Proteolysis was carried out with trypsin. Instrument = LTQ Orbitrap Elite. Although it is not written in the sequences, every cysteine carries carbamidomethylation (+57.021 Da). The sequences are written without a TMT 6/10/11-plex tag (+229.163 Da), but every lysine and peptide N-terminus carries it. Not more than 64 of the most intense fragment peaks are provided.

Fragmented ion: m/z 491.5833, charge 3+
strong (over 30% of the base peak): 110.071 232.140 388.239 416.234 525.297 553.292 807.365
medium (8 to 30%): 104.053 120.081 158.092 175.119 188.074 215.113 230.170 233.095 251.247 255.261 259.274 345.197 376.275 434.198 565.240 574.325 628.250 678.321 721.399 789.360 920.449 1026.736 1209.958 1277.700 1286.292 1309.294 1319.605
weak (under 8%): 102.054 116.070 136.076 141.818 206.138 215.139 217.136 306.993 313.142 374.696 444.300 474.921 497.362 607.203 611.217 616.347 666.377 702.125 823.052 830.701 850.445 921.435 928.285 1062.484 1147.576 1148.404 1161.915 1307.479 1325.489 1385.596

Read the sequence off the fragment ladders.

Precursor m/z 491.5833, charge 3+, neutral mass 1471.728 Da.

y ladder as read from the C-terminus, with water plus a proton (19.018) as the base:
y1 175.119: +156.101 = R
y2 232.140: +57.021 = G
y4 434.198: +202.058 = perhaps A + M, or D + S (order unknown)
y5 565.240: +131.042 = M
y6 678.321: +113.081 = L/I
y7 807.365: +129.044 = E
y8 920.449: +113.084 = L/I
The whole peptide (MH+) lies 552.29 above the last y ion, matching perhaps H + W, after taking off the terminal +229.16 (order unknown)

The b ions, taken from the N-terminus, build up from a proton (1.007):
b1 345.197: +344.190 = D with the terminal +229.16
b2 416.234: +71.037 = A
b3 553.292: +137.058 = H
b4 666.377: +113.085 = L/I

Combined: DAHLELM<202.058>GR. These steps give only the mass of each gap. Any L could be I.

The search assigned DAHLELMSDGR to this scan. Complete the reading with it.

202.058: SD, 202.059 by calculation
Whole peptide: calculated 1471.729 Da, measured 1471.728.

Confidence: 99%
Identified fragments:
y1 175.12
y2 232.14
y4 434.20
y5 565.24
y6 678.32
y7 807.37
y8 920.45
b1 345.20
b2 416.23
b3 553.29
b4 666.38
y1-NH3 158.09
y2-NH3 215.11
y7-H2O 789.36
a2 388.24
a3 525.30
immonium E 102.05
immonium M 104.05
immonium H 110.07
cleaved tag 230.17